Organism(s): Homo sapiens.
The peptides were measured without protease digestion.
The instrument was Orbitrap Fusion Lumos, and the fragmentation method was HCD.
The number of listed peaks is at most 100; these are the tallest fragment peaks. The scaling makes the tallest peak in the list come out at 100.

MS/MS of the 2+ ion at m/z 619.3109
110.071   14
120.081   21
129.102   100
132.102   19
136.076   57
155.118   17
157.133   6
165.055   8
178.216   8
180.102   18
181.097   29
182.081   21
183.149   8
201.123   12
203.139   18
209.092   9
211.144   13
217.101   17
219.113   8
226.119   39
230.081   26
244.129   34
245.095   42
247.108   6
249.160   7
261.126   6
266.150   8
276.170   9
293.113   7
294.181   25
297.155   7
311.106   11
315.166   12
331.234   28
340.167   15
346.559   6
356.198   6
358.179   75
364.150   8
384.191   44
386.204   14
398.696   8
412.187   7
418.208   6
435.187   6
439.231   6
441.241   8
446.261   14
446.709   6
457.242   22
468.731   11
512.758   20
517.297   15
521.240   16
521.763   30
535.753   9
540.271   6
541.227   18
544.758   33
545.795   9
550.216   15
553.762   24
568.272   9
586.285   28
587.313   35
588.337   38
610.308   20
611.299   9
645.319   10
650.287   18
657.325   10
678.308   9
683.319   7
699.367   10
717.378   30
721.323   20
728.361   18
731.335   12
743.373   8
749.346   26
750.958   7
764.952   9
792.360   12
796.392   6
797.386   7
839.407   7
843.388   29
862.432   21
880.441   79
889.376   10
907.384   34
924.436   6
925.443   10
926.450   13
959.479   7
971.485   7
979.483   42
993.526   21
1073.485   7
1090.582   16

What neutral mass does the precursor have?
Computed: 1236.607 Da. Method: (m/z − 1.00728) × 2.

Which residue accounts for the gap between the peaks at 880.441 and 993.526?
The distance between the peaks is 113.085, which fits the residue mass of leucine or isoleucine (L/I), 113.084.

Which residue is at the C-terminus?
Residue: leucine or isoleucine (L/I).

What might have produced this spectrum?
#1 M(ox)PIYEAADKAL, probability 99%

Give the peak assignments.
132.102 is y1 | 136.076 is Imm-Y | 181.097 is b2-CH4SO | 203.139 is y2 | 217.101 is a2 | 245.095 is b2 | 294.181 is b3-CH4SO | 315.166 is int ADK | 331.234 is y3 | 340.167 is b3-H2O | 358.179 is b3 | 364.150 is int YEA | 386.204 is int AADK | 435.187 is int YEAA | 446.261 is y4 | 457.242 is b4-CH4SO | 517.297 is y5 | 521.240 is b4 | 544.758 is b10-H2O 2+ | 545.795 is y10 2+ | 553.762 is b10 2+ | 586.285 is b5-CH4SO | 587.313 is p-CH4SO 2+ | 588.337 is y6 | 610.308 is p-H2O 2+ | 650.287 is b5 | 657.325 is b6-CH4SO | 699.367 is y7-H2O | 717.378 is y7 | 721.323 is b6 | 728.361 is b7-CH4SO | 792.360 is b7 | 843.388 is b8-CH4SO | 862.432 is y8-H2O | 880.441 is y8 | 889.376 is b8-H2O | 907.384 is b8 | 971.485 is b9-CH4SO | 993.526 is y9 | 1090.582 is y10

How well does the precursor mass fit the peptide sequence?
+1.0 ppm, based on a calculated m/z of 619.3103.

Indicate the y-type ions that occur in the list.
y1, y2, y3, y4, y5, y6, y7, y8, y9 and y10.

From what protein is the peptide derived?
E3 ubiquitin-protein ligase UBR4 (UBR4, Q5T4S7), residues 5132 to 5142.

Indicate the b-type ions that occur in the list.
b2, b3, b4, b5, b6, b7, b8 and b10.